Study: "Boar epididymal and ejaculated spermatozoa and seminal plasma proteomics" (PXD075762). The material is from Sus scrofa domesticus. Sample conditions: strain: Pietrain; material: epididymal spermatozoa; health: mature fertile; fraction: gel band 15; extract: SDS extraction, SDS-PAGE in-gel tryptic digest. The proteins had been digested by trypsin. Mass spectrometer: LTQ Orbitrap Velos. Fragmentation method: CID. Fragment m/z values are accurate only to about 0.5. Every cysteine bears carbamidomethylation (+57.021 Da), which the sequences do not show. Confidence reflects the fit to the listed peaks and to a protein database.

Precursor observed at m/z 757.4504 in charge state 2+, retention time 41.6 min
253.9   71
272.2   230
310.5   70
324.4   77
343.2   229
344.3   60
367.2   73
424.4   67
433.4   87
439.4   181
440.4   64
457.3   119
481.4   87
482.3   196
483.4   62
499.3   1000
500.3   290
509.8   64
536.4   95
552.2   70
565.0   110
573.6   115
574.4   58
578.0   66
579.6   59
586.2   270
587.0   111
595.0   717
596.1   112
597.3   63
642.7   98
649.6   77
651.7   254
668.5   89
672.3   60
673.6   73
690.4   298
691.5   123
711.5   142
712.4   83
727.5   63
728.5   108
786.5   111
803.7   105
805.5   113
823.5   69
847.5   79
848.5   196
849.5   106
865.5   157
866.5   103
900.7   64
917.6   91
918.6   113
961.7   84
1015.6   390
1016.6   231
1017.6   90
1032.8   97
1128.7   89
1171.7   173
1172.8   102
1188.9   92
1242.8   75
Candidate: VLLPLLHNDARPR
Confidence in the match: 0.99
PTMs: none | Molecular formula: C68H116N22O17 | Intensity explained: 52% | Bonds covered: 8 of 12 | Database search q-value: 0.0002 | Order taken from the database: V1-L2, P4-L5, A10-R11, P12-R13
Labelled peaks: y2 = 272.2, y7-H2O++ = 424.4, y7++ = 433.4, y4-NH3 = 482.3, y4-NH3 isotope = 483.4, y4 = 499.3, y4 isotope = 500.3, b5 = 536.4, y10++ = 595.0, b6 = 649.6, y11++ = 651.7, y6 = 728.5, b7 = 786.5, y7-H2O = 847.5, y7-NH3 = 848.5, y7-NH3 isotope = 849.5, y7 = 865.5, y7 isotope = 866.5, b8 = 900.7, b9 = 1015.6, b9 isotope = 1016.6, b11 = 1242.8